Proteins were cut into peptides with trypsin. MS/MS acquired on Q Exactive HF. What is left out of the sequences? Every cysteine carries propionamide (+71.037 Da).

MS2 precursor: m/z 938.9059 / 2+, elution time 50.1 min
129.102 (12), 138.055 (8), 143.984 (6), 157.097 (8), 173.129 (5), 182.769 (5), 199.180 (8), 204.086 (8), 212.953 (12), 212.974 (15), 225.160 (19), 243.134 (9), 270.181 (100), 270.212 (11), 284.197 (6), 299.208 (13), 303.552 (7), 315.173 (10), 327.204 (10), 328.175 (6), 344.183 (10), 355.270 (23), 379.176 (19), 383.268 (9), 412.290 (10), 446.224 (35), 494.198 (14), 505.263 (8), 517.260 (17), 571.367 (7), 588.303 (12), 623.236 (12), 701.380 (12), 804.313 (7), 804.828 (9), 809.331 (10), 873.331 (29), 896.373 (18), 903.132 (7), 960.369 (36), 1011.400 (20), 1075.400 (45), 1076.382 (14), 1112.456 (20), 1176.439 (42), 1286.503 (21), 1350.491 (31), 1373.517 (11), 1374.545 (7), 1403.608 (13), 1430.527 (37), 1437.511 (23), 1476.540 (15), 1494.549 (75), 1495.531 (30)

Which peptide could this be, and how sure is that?
1. VGLIGSCTN(deam)SSYEDM(ox)GR: 99%

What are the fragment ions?
y3: 379.176
y4: 494.198
y5: 623.236
y7: 873.331
y8: 960.369
y9: 1075.400
y10: 1176.439
y11: 1350.491
y12: 1437.511
y13: 1494.549
y14++: 804.313
b2: 157.097
b3: 270.181
b4: 383.268
y8-CH4SO: 896.373
y9-CH4SO: 1011.400
y12-CH4SO: 1373.517
y13-H2O: 1476.540
a2: 129.102
a4: 355.270
internal GLI: 284.197

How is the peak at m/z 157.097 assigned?
The peak at m/z 157.097 comes from b2, that is, the first 2 residues (VG), charge 1+.

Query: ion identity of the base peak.
m/z 270.181 is b3: the first 3 residues (VGL), charge 1+.

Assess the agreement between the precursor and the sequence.
From the calculated m/z, 938.9062, an error of -0.3 ppm follows.

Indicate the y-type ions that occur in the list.
y3, y4, y5, y7, y8, y9, y10, y11, y12, y13 and y14.